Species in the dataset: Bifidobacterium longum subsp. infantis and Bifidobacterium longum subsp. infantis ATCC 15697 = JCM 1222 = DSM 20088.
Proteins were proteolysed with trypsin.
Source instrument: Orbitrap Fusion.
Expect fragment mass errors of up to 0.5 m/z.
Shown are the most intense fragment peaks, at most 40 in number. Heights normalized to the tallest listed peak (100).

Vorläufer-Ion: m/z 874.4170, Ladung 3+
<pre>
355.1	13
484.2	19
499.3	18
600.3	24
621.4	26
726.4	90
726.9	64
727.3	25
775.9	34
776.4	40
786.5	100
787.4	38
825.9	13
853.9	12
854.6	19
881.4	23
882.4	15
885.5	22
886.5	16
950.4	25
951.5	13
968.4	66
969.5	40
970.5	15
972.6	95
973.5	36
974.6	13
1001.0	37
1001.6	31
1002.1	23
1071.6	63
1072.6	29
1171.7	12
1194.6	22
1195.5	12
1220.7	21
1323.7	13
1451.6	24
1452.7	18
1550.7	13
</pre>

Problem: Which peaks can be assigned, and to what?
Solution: 499.3: y5 | 600.3: y6 +T | 786.5: y7 +W | 885.5: y8 +V | 972.6: y9 +S | 1071.6: y10 +V | 1001.0: y18²⁺ | 484.2: b4 | 621.4: b5 +H | 881.4: b7 +PY | 968.4: b8 +S | 1194.6: b10 +PE | 1451.6: b12 +QE | 726.4: b12²⁺ | 1550.7: b13 +V | 775.9: b13²⁺ | 950.4: b8-H2O | 787.4: y7 isotope | 882.4: b7 isotope | 886.5: y8 isotope | 951.5: b8-H2O isotope | 969.5: b8 isotope | 973.5: y9 isotope | 1072.6: y10 isotope | 1195.5: b10 isotope | 1452.7: b12 isotope

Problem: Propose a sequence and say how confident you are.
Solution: [-17.0265]-QPQFHPYSPEQEVVSVWTGTHGK
Certainty: 0.99

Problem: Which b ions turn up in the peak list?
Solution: b4, b5, b7, b8, b10, b12 and b13.

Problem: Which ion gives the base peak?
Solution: The ion y7 gives the peak at m/z 786.5; it corresponds to the last 7 residues (WTGTHGK), charge 1+.

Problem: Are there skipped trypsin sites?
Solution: Zero.